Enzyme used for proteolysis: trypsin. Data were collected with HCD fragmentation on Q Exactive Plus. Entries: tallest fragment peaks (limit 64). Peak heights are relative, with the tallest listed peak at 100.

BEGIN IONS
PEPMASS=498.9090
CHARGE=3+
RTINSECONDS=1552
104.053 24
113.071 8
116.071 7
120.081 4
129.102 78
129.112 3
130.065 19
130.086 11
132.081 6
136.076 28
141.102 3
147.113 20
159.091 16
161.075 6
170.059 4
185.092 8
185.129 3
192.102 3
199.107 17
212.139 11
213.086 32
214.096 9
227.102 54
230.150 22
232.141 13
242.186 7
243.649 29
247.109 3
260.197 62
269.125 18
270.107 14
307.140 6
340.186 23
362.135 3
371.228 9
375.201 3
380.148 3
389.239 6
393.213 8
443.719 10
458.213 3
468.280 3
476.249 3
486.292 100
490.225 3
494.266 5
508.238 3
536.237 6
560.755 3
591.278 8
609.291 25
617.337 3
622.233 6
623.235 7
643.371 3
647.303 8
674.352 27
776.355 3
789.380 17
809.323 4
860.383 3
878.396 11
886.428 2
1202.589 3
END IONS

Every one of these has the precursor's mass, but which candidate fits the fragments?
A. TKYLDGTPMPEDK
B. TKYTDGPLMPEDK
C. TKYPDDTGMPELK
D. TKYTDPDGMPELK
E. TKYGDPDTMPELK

It's D: TKYTDPDGMPELK. Matched b and y ions by option: 3 for A, 7 for B, 10 for C, 15 for D and 9 for E.

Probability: 99%
Ion assignments:
104.053  immonium M
129.102  y1-H2O
130.086  y1-NH3
136.076  immonium Y
147.113  y1
185.092  int(DP-CO)
199.107  int(PE-CO)
212.139  b2-H2O
213.086  int(DP)
227.102  int(PE)
230.150  b2
242.186  y2-H2O
243.649  y4++
260.197  y2
270.107  int(PDG)
340.186  int(PEL)
362.135  int(YTD-H2O)
371.228  y3-H2O
375.201  b3-H2O
380.148  int(YTD)
389.239  y3
393.213  b3
443.719  y8++
468.280  y4-H2O
476.249  b4-H2O
486.292  y4
494.266  b4
508.238  int(KYTD)
591.278  b5-H2O
609.291  b5
617.337  y5
674.352  y6
789.380  y7
860.383  b8-H2O
878.396  b8
886.428  y8